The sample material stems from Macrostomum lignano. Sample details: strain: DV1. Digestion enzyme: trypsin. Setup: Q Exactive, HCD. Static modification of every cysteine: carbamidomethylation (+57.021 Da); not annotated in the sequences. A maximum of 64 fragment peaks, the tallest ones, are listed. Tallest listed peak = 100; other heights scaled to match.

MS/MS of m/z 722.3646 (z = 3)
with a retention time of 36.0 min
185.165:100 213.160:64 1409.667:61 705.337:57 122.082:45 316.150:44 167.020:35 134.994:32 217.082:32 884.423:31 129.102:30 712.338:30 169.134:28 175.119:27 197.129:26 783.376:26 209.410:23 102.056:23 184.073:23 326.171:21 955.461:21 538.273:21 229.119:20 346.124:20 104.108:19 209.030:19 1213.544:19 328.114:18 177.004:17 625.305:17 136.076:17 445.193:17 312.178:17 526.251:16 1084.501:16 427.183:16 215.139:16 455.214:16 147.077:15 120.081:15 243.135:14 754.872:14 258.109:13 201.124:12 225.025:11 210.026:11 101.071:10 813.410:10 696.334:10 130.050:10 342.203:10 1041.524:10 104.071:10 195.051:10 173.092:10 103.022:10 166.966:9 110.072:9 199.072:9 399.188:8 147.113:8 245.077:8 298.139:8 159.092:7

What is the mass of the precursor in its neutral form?
2164.072 Da, found by subtracting 1.00728 from the m/z and multiplying the difference by 3.

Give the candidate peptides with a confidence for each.
VLESEVVPVEEATASSPEHR
Match probability: 0.99

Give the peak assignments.
185.165: a2, 213.160: b2, 1409.667: y13, 705.337: y13++, 316.150: internal-SEV, 217.082: internal-ES, 884.423: y8, 712.338: y6, 169.134: internal-VP-CO, 175.119: y1, 197.129: internal-VP, 783.376: y7, 102.056: imm E, 326.171: internal-PVE, 955.461: y9, 538.273: y4, 229.119: internal-EV, 346.124: internal-ESE, 1213.544: y11, 328.114: internal-ESE-H2O, 625.305: y5, 445.193: internal-ESEV, 312.178: y2, 526.251: internal-PVEEA, 1084.501: y10, 215.139: internal-LE-CO, 455.214: internal-PVEE, 243.135: internal-LE, 754.872: y14++, 201.124: internal-EV-CO, 696.334: y13-H2O++, 342.203: b3, 173.092: internal-AT, 110.072: imm H, 199.072: internal-ES-H2O, 298.139: internal-SEV-H2O

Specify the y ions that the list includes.
y1, y2, y4, y5, y6, y7, y8, y9, y10, y11, y13 and y14.